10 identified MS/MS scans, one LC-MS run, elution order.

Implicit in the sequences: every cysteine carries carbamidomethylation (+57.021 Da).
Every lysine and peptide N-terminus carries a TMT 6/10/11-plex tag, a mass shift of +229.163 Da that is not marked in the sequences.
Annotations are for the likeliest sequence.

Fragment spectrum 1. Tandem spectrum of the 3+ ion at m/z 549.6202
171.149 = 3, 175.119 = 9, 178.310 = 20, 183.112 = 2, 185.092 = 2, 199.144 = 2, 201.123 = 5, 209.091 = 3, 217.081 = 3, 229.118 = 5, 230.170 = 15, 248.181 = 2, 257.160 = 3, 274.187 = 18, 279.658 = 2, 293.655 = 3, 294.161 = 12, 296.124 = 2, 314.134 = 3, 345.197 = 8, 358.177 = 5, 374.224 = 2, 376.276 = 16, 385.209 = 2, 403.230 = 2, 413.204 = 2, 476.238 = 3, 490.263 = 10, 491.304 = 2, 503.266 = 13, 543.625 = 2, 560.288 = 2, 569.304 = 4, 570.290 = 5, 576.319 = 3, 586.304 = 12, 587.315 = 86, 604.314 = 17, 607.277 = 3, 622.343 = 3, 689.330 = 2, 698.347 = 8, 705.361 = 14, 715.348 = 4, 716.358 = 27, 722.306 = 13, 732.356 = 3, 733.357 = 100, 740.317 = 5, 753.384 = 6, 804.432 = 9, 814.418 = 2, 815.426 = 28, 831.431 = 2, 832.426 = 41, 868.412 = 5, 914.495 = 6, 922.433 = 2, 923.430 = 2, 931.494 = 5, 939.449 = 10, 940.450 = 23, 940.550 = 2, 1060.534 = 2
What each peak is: 175.119 is y1 +R; 274.187 is y2 +V; 403.230 is y3 +E; 490.263 is y4 +S; 587.315 is y5 +P; 294.161 is y5(2+); 716.358 is y6 +E; 815.426 is y7 +V; 914.495 is y8 +V; 374.224 is b2 +SG; 503.266 is b3 +E; 604.314 is b4 +T; 733.357 is b5 +E; 832.426 is b6 +V; 931.494 is b7 +V; 1060.534 is b8 +E; 257.160 is y2-NH3; 569.304 is y5-H2O; 570.290 is y5-NH3; 698.347 is y6-H2O; 586.304 is b4-H2O; 715.348 is b5-H2O; 814.418 is b6-H2O; 576.319 is a4; 705.361 is a5; 804.432 is a6; 171.149 is int VV-CO; 185.092 is int PS; 199.144 is int VV; 201.123 is int EV-CO; 217.081 is int SE; 229.118 is int EV; 296.124 is int EPS-H2O; 314.134 is int EPS; 413.204 is int VEPS; 230.170 is tag ion
Call: SGETEVVEPSEVR
Confidence: near certain
Mods: only the fixed ones; Monoisotopic mass: 1645.8362 Da

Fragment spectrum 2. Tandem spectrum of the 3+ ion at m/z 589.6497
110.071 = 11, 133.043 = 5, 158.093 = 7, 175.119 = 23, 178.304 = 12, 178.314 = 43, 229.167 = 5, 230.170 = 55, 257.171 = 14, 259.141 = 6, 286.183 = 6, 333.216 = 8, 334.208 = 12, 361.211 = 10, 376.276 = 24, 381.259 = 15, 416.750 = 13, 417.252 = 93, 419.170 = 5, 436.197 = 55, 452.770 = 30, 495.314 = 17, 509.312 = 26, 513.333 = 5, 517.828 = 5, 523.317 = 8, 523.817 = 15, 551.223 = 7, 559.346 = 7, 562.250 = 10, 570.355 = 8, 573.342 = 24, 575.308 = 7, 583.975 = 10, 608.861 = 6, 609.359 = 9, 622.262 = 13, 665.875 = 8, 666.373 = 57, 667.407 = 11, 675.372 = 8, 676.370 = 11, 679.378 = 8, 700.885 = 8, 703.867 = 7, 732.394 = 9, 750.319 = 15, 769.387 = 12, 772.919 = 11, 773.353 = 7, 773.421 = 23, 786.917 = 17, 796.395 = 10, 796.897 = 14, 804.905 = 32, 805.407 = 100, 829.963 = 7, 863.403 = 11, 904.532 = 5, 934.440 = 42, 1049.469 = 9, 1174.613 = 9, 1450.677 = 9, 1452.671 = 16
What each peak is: 175.119 is y1 +R; 436.197 is y3 +CT; 551.223 is y4 +D; 622.262 is y5 +A; 750.319 is y6 +Q; 863.403 is y7 +L; 934.440 is y8 +A; 1049.469 is y9 +D; 703.867 is y10(2+) +K; 361.211 is b1 +M; 417.252 is b3(2+) +KD; 904.532 is b4 +A; 452.770 is b4(2+); 509.312 is b5(2+) +L; 573.342 is b6(2+) +Q; 608.861 is b7(2+) +A; 666.373 is b8(2+) +D; 158.093 is y1-NH3; 259.141 is y2-NH3; 419.170 is y3-NH3; 333.216 is a1; 583.975 is prec-NH3(3+); 133.043 is immonium C(cam); 230.170 is tag ion; 609.359 is b7(2+) iso1
Call: MKDALQADCTR
Confidence: near certain
Mods: only the fixed ones; Monoisotopic mass: 1765.9221 Da

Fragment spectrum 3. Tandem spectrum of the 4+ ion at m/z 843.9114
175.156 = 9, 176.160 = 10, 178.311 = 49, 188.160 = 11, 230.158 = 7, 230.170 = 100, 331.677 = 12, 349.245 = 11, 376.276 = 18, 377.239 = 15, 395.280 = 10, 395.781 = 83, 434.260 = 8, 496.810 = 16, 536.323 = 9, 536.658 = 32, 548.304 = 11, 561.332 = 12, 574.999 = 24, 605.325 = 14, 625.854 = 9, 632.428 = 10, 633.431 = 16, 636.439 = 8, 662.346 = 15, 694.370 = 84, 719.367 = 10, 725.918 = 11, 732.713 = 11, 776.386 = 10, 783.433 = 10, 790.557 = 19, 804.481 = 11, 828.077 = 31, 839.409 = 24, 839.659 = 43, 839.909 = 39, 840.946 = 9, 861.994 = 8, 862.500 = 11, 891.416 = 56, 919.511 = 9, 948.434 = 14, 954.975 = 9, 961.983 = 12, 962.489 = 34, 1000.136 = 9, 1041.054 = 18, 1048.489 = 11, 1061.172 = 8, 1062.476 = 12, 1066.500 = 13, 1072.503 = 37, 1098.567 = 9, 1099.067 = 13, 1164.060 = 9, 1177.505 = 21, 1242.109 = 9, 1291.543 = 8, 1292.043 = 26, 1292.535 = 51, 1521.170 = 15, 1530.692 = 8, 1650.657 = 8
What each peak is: 376.276 is y1 +K; 790.557 is y3 +GK; 395.781 is y3(2+); 496.810 is y5(2+) +SD; 561.332 is y6(2+) +E; 625.854 is y7(2+) +E; 804.481 is y8(2+) +K; 536.658 is y8(3+); 861.994 is y9(2+) +D; 574.999 is y9(3+); 919.511 is y10(2+) +D; 1041.054 is y13(2+) +GGE; 694.370 is y13(3+); 1098.567 is y14(2+) +D; 732.713 is y14(3+); 828.077 is y17(3+) +GND; 377.239 is b1 +F; 434.260 is b2 +G; 548.304 is b4 +GG; 605.325 is b5 +G; 662.346 is b6 +G; 719.367 is b7 +G; 776.386 is b8 +G; 891.416 is b9 +D; 948.434 is b10 +G; 1062.476 is b11 +N; 1177.505 is b12 +D; 1292.535 is b13 +D; 1650.657 is b17; 1292.043 is b23(2+); 349.245 is a1; 839.409 is prec-H2O(4+); 839.659 is prec-NH3(4+); 230.170 is tag ion; 839.909 is prec-NH3(4+) iso1; 862.500 is y9(2+) iso1; 1099.067 is y14(2+) iso1
Call: FGGGGGGGDGNDDGGEDDKEESDGKK
Confidence: near certain
Mods: only the fixed ones; Monoisotopic mass: 3371.6161 Da

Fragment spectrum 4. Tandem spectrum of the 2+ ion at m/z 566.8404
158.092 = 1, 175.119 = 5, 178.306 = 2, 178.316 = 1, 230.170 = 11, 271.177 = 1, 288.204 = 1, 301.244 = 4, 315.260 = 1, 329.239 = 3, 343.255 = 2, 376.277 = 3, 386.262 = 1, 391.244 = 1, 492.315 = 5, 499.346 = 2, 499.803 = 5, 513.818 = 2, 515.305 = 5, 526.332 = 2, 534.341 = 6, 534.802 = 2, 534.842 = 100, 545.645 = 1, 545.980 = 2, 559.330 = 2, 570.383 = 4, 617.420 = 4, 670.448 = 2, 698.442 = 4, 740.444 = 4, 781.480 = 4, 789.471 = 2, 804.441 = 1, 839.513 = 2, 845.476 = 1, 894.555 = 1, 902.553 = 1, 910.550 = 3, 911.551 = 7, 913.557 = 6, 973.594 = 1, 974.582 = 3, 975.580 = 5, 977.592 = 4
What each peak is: 175.119 is y1 +R; 288.204 is y2 +L; 804.441 is y7; 329.239 is b1 +V; 386.262 is b2 +G; 499.346 is b3 +L; 570.383 is b4 +A; 698.442 is b5 +Q; 845.476 is b6 +M[+15.9949]; 158.092 is y1-NH3; 271.177 is y2-NH3; 740.444 is y7-CH4SO; 781.480 is b6-CH4SO; 301.244 is a1; 670.448 is a5; 534.842 is prec-CH4SO(2+); 230.170 is tag ion
Call: VGLAQM[+15.9949]LR
Confidence: very likely
Mods: oxidation on M6; Monoisotopic mass: 1131.6637 Da

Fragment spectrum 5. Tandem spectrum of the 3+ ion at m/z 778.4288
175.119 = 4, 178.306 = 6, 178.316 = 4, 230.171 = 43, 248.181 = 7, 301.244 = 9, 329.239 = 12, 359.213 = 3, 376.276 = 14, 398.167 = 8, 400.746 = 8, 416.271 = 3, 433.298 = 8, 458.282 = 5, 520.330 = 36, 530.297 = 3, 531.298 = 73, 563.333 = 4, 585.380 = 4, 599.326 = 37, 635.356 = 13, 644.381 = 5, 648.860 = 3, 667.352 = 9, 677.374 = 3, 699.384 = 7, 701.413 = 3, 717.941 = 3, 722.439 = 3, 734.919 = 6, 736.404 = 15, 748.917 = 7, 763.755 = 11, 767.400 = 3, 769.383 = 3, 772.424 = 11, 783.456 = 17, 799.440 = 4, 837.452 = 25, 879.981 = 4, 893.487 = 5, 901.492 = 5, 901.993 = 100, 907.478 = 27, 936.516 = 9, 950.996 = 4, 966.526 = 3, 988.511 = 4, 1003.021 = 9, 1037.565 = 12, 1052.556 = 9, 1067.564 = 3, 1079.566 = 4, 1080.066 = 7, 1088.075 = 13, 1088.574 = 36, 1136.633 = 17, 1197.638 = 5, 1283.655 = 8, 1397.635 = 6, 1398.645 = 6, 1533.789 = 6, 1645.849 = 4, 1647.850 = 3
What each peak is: 376.276 is y1 +K; 433.298 is y2 +G; 520.330 is y3 +S; 635.356 is y4 +D; 736.404 is y5 +T; 837.452 is y6 +T; 936.516 is y7 +V; 1037.565 is y8 +T; 1136.633 is y9 +V; 1533.789 is y13; 767.400 is y13(2+); 901.993 is y15(2+) +IR; 1003.021 is y17(2+) +SD; 329.239 is b1 +V; 416.271 is b2 +S; 531.298 is b3 +D; 644.381 is b4 +I; 400.746 is b5(2+) +R; 1197.638 is b9; 599.326 is b9(2+); 648.860 is b10(2+) +V; 699.384 is b11(2+) +T; 748.917 is b12(2+) +V; 799.440 is b13(2+) +T; 907.478 is b15(2+) +TD; 950.996 is b16(2+) +S; 893.487 is y15-NH3(2+); 783.456 is b5-NH3; 301.244 is a1; 772.424 is prec-H2O(3+); 398.167 is int PGQD; 230.171 is tag ion
Call: VSDIRPGQDVTVTTDSGK
Confidence: near certain
Mods: only the fixed ones; Monoisotopic mass: 2332.2640 Da

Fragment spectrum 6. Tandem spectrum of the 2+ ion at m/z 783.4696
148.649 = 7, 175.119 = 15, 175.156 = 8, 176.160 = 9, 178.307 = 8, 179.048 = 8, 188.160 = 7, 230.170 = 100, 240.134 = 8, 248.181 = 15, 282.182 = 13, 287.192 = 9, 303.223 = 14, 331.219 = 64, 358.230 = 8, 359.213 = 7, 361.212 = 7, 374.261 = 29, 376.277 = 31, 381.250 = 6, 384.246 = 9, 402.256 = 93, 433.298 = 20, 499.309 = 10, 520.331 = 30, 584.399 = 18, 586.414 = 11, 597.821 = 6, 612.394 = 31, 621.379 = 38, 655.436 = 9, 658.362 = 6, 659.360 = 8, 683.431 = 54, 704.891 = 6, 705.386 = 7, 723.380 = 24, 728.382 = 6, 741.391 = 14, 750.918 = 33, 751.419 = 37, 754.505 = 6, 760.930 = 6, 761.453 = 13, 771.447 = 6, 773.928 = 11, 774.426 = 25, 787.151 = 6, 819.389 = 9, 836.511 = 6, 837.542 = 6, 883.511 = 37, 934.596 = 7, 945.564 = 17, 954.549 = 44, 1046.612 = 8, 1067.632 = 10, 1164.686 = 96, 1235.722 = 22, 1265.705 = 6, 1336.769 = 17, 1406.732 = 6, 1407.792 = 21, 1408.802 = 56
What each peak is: 376.277 is y1 +K; 433.298 is y2 +G; 520.331 is y3 +S; 621.379 is y4 +T; 883.511 is y6 +VY; 954.549 is y7 +A; 1067.632 is y8 +I; 1164.686 is y9 +P; 1235.722 is y10 +A; 331.219 is b1 +T; 402.256 is b2 +A; 499.309 is b3 +P; 612.394 is b4 +I; 683.431 is b5 +A; 945.564 is b7 +VY; 1046.612 is b8 +T; 384.246 is b2-H2O; 303.223 is a1; 374.261 is a2; 584.399 is a4; 655.436 is a5; 282.182 is int API; 381.250 is int PIAV; 230.170 is tag ion
Call: TAPIAVYTSGK
Confidence: near certain
Mods: only the fixed ones; Monoisotopic mass: 1564.9230 Da

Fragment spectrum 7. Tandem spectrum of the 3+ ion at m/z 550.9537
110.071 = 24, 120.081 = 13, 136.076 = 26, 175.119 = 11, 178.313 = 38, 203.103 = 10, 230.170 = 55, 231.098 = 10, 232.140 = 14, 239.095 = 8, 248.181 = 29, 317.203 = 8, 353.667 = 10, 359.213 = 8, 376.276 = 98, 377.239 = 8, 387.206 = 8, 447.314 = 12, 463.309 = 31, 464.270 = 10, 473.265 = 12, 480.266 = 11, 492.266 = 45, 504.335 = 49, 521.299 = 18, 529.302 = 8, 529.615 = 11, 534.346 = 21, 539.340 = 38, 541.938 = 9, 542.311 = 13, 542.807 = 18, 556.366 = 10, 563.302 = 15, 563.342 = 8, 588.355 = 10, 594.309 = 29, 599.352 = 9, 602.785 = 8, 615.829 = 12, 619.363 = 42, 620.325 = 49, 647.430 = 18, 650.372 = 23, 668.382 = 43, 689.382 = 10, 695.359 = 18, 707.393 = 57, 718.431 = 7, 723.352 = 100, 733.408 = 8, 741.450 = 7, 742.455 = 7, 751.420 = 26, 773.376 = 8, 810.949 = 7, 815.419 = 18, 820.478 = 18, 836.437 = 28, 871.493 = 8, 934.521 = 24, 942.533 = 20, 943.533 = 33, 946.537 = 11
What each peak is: 376.276 is y1 +K; 539.340 is y2 +Y; 668.382 is y3 +E; 815.419 is y4 +M[+15.9949]; 317.203 is b1 +S; 480.266 is b2 +Y; 594.309 is b3 +N; 723.352 is b4 +E; 836.437 is b5 +L; 650.372 is y3-H2O; 751.420 is y4-CH4SO; 695.359 is a4; 136.076 is immonium Y; 230.170 is tag ion
Call: SYNELM[+15.9949]EYK
Confidence: near certain
Mods: oxidation on M6; Monoisotopic mass: 1649.8377 Da

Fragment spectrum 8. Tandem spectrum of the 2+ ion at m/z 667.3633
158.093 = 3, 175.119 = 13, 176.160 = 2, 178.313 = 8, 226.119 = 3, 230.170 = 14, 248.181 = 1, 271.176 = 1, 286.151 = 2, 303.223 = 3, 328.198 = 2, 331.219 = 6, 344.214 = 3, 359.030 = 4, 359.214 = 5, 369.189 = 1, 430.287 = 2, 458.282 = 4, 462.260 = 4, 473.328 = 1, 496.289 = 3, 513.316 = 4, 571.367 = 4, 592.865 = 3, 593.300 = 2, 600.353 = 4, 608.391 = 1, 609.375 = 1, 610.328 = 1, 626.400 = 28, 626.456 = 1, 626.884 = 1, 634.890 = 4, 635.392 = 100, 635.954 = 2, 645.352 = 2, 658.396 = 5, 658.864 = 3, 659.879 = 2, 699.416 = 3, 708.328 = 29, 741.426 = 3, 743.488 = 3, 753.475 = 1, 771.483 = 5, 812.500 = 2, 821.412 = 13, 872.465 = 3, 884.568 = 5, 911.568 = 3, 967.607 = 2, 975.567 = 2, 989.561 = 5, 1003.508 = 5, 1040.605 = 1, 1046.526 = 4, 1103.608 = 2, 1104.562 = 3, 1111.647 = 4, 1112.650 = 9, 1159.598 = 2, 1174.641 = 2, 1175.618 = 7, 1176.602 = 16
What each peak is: 175.119 is y1 +R; 513.316 is y5; 626.400 is y6 +L; 741.426 is y7 +D; 872.465 is y8 +M; 1003.508 is y9 +M; 331.219 is b1 +T; 462.260 is b2 +M; 593.300 is b3 +M; 708.328 is b4 +D; 821.412 is b5 +L; 1046.526 is b8 +PAG; 1159.598 is b9 +L; 158.093 is y1-NH3; 271.176 is y2-NH3; 328.198 is y3-NH3; 496.289 is y5-NH3; 609.375 is y6-NH3; 303.223 is a1; 226.119 is int PAG; 230.170 is tag ion
Call: TMMDLPAGLR
Confidence: near certain
Mods: only the fixed ones; Monoisotopic mass: 1332.7097 Da
Likely also present: EVISILM[+15.9949]QR (2+), giving 458.282 is b2; 571.367 is b3; 658.396 is b4; 771.483 is b5; 884.568 is b6; 975.567 is y8

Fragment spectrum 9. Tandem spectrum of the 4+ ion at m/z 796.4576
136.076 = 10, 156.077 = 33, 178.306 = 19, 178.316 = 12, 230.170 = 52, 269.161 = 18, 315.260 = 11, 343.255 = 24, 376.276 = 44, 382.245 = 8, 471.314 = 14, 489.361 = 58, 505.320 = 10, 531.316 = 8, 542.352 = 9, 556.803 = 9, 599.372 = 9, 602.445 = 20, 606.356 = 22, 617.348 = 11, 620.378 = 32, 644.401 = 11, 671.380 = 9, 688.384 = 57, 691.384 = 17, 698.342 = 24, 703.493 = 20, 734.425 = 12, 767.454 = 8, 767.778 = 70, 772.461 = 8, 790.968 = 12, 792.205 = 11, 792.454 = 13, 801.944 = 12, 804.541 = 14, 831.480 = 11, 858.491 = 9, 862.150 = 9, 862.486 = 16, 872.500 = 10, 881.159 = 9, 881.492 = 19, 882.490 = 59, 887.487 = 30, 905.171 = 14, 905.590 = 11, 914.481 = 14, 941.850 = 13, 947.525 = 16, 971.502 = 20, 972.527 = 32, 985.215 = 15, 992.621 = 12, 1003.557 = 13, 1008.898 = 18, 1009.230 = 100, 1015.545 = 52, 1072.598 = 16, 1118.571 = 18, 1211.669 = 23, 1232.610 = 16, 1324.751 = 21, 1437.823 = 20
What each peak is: 376.276 is y1 +K; 505.320 is y2 +E; 691.384 is y4 +GE; 606.356 is y6(2+) +YK; 801.944 is y9(2+) +YVE; 858.491 is y10(2+) +I; 972.527 is y12(2+) +PM; 767.778 is y13(3+) +K; 862.150 is y16(3+) +PAD; 881.159 is y17(3+) +G; 947.525 is y19(3+) +QA; 343.255 is b1 +I; 471.314 is b2 +Q; 542.352 is b3 +A; 599.372 is b4 +G; 882.490 is b7 +PAD; 620.378 is b8(2+) +K; 734.425 is b10(2+) +PM; 790.968 is b11(2+) +I; 872.500 is b12(2+) +Y; 831.480 is b16(3+); 315.260 is a1; 792.205 is prec-NH3(4+); 136.076 is immonium Y; 230.170 is tag ion; 792.454 is prec-NH3(4+) iso1; 862.486 is y16(3+) iso1; 881.492 is y17(3+) iso1
Call: IQAGPADKPMIYVEYKGEEK
Confidence: near certain
Mods: only the fixed ones; Monoisotopic mass: 3181.7868 Da
Likely also present: TQGTAPEGFNYSTTTLLK (3+), giving 489.361 is y2; 602.445 is y3; 617.348 is b4; 688.384 is b5; 703.493 is y4; 804.541 is y5; 905.590 is y6; 914.481 is b7; 971.502 is b8; 992.621 is y7; 1118.571 is b9; 1232.610 is b10

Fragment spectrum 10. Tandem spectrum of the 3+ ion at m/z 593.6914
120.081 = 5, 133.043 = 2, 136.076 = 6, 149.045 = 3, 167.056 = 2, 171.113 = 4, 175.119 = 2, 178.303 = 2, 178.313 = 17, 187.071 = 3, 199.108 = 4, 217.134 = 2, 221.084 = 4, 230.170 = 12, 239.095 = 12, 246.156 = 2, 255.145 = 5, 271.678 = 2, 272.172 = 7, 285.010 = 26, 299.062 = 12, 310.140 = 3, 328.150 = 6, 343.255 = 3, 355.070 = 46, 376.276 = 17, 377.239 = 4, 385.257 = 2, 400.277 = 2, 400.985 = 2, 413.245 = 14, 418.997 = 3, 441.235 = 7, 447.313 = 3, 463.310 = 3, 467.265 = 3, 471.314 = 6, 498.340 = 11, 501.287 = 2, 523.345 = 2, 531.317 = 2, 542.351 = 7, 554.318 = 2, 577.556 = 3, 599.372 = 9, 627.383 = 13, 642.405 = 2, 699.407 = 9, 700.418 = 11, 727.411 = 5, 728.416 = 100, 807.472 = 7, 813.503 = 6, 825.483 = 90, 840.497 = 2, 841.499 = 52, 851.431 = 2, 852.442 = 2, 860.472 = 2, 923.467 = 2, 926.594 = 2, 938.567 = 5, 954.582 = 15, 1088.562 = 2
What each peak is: 175.119 is y1 +R; 272.172 is y2 +P; 385.257 is y3 +I; 498.340 is y4 +I; 627.383 is y5 +E; 825.483 is y7 +PT; 413.245 is y7(2+); 938.567 is y8 +L; 343.255 is b1 +L; 471.314 is b2 +Q; 542.351 is b3 +A; 599.372 is b4 +G; 728.416 is b5 +E; 841.499 is b6 +I; 954.582 is b7 +L; 255.145 is y2-NH3; 807.472 is y7-H2O; 700.418 is a5; 813.503 is a6; 171.113 is int PT-CO; 187.071 is int GE; 199.108 is int PT; 310.140 is int PTE-H2O; 328.150 is int PTE; 441.235 is int LPTE; 554.318 is int PTEII; 230.170 is tag ion
Call: LQAGEILPTEIIPR
Confidence: near certain
Mods: only the fixed ones; Monoisotopic mass: 1778.0505 Da

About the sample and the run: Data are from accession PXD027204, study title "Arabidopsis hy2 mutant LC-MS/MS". Biological source: Arabidopsis thaliana. The proteins had been digested by trypsin. Acquisition details: instrument Orbitrap Fusion Lumos, fragmentation HCD.